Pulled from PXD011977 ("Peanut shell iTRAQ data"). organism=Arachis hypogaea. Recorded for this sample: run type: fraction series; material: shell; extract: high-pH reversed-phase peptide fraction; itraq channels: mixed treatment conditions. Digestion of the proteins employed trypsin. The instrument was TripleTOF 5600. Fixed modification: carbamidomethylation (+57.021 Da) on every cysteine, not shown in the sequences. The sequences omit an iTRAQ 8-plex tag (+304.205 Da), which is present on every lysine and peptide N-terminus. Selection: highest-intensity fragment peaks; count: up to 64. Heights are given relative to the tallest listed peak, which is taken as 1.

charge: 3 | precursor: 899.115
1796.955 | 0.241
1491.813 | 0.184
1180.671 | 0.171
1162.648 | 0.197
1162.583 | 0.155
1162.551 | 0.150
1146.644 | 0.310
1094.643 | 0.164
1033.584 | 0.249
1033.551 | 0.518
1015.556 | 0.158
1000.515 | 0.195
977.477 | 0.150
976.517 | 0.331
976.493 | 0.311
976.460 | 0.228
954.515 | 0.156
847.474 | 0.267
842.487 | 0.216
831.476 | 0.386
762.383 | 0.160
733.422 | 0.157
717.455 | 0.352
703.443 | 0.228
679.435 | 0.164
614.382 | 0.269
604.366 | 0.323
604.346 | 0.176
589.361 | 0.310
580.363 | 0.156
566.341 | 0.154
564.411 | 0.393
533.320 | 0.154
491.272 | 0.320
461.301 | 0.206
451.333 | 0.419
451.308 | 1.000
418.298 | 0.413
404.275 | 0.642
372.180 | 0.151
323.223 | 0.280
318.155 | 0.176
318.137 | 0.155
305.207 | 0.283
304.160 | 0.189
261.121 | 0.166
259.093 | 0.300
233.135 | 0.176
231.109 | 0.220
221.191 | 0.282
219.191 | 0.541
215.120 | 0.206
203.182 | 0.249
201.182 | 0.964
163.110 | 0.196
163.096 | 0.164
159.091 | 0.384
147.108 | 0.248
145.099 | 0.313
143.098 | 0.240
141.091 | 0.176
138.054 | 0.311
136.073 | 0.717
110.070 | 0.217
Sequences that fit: none found
Neutral mass: 2694.323 Da